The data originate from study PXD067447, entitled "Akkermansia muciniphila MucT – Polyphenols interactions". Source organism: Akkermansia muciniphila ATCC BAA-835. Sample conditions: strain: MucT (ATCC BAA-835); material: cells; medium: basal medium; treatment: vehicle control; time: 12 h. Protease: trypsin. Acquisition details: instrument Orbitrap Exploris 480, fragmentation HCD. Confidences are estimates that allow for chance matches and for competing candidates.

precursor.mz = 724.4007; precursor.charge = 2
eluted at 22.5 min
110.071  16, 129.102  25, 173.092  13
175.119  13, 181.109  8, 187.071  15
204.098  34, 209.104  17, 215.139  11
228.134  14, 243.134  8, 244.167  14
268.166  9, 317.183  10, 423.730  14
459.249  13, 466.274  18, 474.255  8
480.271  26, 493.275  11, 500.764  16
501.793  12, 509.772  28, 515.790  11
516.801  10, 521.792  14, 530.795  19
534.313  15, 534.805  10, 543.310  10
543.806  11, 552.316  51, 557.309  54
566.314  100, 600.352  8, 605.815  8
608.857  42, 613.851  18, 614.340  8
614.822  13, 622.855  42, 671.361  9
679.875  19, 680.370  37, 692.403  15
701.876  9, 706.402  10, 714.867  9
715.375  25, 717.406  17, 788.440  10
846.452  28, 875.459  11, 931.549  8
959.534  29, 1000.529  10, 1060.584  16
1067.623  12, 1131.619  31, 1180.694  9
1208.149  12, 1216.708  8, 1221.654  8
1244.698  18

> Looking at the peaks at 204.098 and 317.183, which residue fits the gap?
Here the gap is 113.085, a match for leucine or isoleucine (L/I) with its residue mass of 113.084.

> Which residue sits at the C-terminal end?
A (alanine).

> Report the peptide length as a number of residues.
13 residues in total.

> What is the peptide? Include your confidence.
1. RAM[+15.9949]TKLEITAINA	confident

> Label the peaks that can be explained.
[(204.098, "y_2"), (317.183, "y_3"), (717.406, "b_6"), (846.452, "b_7"), (423.730, "b_7(2+)"), (959.534, "b_8"), (480.271, "b_8(2+)"), (1060.584, "b_9"), (530.795, "b_9(2+)"), (1131.619, "b_10"), (566.314, "b_10(2+)"), (1244.698, "b_11"), (622.855, "b_11(2+)"), (679.875, "b_12(2+)"), (187.071, "y_2-17"), (521.792, "b_9-18(2+)"), (1067.623, "b_10-64"), (557.309, "b_10-18(2+)"), (613.851, "b_11-18(2+)"), (614.340, "b_11-17(2+)"), (671.361, "b_12-17(2+)"), (1216.708, "a_11"), (692.403, "parent-64(2+)"), (173.092, "internal TA"), (215.139, "internal IT"), (228.134, "internal IN"), (243.134, "internal LE")]

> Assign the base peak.
At m/z 566.314: b_10(2+), corresponding to the first 10 residues (RAMTKLEITA), charge 2+.

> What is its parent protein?
Large ribosomal subunit protein bL21 (rplU, B2UNV2), residues 93 to 105.

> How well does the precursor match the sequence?
A theoretical m/z of 724.4005 puts the error at +0.3 ppm.

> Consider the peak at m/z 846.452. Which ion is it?
Peak m/z 846.452 -> b_7: the first 7 residues (RAMTKLE), charge 1+.